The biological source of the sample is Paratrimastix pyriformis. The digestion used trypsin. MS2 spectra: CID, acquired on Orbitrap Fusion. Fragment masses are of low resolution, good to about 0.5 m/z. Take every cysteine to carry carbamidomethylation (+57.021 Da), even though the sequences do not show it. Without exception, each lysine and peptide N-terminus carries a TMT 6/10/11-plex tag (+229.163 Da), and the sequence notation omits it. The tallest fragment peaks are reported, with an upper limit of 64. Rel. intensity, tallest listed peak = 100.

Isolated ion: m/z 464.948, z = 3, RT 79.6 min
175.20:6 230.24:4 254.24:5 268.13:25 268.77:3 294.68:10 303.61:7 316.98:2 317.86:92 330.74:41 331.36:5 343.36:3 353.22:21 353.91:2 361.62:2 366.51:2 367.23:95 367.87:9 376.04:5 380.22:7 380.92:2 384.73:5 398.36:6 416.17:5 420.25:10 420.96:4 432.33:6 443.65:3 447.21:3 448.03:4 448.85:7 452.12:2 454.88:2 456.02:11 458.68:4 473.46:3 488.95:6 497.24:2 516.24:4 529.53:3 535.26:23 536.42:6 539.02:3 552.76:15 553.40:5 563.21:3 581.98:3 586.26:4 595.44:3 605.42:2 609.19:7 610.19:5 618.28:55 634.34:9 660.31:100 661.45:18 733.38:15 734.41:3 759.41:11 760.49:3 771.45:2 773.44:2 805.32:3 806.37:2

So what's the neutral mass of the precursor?
1391.822 Da, where the mass equals 3 times (m/z − 1.00728).

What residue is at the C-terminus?
The residue is arginine (R).

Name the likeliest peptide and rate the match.
PAHVVPFLQR
ID confidence: near certain

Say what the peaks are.
b3++: 268.13
b4++: 317.86
y5++: 330.74
b5++: 367.23
y3: 416.17
b3: 535.26
b3 isotope: 536.42
y4: 563.21
b4: 634.34
y5: 660.31
y5 isotope: 661.45
b5: 733.38
b5 isotope: 734.41
y6: 759.41
y6 isotope: 760.49